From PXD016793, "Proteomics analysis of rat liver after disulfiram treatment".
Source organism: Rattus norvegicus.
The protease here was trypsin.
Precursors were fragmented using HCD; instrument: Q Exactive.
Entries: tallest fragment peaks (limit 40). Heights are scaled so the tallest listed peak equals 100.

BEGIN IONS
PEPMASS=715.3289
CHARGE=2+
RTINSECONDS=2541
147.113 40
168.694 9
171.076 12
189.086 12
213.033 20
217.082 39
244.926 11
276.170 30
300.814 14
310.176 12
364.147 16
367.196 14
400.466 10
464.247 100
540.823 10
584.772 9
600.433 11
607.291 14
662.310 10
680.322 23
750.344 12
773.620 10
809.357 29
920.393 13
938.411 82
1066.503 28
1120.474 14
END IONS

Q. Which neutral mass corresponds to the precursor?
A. 1428.643 Da, i.e. (m/z − 1.00728) × 2.

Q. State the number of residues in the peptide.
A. It contains 12 residues.

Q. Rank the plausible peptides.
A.
#1 TDFKEESEPGYK - firm, 99%

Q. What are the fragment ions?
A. 147.113 [y1], 189.086 [a2], 217.082 [b2], 276.170 [FK internal], 310.176 [y2], 364.147 [b3], 367.196 [y3], 464.247 [y4], 607.291 [y10++], 662.310 [y6-H2O], 680.322 [y6], 809.357 [y7], 920.393 [y8-H2O], 938.411 [y8], 1066.503 [y9], 1120.474 [b10]

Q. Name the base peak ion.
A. The identity of the m/z 464.247 peak is y4: the last 4 residues (PGYK), charge 1+.

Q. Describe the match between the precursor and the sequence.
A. Theoretical m/z = 715.3277, thus error = +1.6 ppm.